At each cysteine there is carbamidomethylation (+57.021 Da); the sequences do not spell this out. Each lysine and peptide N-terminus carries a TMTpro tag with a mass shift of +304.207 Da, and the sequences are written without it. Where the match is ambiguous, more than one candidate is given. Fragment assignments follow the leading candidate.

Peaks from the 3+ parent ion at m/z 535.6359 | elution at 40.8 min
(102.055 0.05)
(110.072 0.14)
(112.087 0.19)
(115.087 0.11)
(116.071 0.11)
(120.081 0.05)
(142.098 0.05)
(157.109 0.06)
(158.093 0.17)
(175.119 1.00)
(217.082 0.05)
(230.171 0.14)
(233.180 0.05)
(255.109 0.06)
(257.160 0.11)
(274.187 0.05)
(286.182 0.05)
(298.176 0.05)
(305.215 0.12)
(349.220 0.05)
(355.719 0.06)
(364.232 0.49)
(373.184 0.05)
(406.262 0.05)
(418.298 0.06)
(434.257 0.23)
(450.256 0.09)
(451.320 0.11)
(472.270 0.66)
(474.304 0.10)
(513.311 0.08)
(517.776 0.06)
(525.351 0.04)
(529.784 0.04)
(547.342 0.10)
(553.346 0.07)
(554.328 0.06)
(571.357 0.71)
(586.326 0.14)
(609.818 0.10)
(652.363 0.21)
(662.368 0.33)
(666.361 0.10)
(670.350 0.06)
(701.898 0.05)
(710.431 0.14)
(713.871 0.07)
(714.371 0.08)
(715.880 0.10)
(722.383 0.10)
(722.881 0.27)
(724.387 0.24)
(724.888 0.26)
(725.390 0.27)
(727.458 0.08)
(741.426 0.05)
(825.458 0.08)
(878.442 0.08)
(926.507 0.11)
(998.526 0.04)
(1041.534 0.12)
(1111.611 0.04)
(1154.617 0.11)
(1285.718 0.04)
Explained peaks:
ion	m/z
y1	175.119
y2	274.187
y4	474.304
y5	571.357
y5 2+	286.182
y6	727.458
y6 2+	364.232
y8 2+	472.270
y9 2+	529.784
y10 2+	586.326
b1	434.257
b2	547.342
b3	662.368
b5	878.442
b6 2+	517.776
b8 2+	609.818
b9 2+	666.361
y1-H2O	157.109
y1-NH3	158.093
y2-NH3	257.160
y5-H2O	553.346
y5-NH3	554.328
y6-NH3	710.431
y6-NH3 2+	355.719
y7-NH3	825.458
y8-NH3	926.507
y9-NH3	1041.534
y10-NH3	1154.617
a1	406.262
int. DT	217.082
int. PSL	298.176
int. TDR	373.184
imm. E	102.055
imm. R-NH3	112.087
cleaved tag	305.215
Best hit: ELDTDRPSLVR
Match confidence: 99%
Molecular formula: C62[13C]7H118N18[15N]2O23; Share of listed intensity explained: 66%; Cleavages seen: 9 of 10; Species: Homo sapiens

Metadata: Host proteins cross-linked to influenza A haemagglutinin were knocked down by siRNA in A549 cells, and the effect on the host proteome and on haemagglutinin glycosylation after infection was measured. Full proteome and glycopeptide-enriched samples were TMT-labelled, pooled and pre-fractionated before LC-MS/MS; these runs are full-proteome fractions of one TMT set. The sample: organism: Homo sapiens; influenza A virus; strain: A549; material: cells; fraction: F13. Protein digestion was performed with trypsin. Peptide fragmentation: HCD.